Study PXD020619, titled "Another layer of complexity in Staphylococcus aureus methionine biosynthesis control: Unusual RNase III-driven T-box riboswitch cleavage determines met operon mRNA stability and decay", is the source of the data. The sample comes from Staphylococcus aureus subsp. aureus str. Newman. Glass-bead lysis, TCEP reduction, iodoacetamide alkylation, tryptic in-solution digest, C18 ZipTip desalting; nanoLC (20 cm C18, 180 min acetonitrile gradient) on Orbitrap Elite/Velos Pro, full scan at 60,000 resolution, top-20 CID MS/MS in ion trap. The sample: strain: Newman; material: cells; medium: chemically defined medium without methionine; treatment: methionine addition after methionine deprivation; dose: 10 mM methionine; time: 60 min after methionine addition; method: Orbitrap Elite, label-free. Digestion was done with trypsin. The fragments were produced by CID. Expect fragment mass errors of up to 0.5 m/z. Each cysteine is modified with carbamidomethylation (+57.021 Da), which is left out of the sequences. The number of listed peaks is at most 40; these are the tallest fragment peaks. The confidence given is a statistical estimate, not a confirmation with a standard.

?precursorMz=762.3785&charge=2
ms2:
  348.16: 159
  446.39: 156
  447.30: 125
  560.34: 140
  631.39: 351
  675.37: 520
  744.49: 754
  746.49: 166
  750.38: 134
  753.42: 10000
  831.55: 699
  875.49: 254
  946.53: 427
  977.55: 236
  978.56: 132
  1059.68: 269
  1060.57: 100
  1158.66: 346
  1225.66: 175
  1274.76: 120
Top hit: W[Oxidation]YVIDAEGQTLGR
Confidence: 0.75
Interpreted peaks: 446.39 y4; 631.39 y6; 831.55 y8; 946.53 y9; 1059.68 y10; 1158.66 y11; 560.34 b4-18; 675.37 b5-18; 746.49 b6-18; 875.49 b7-18; 1274.76 b11-18; 753.42 p-18(2+)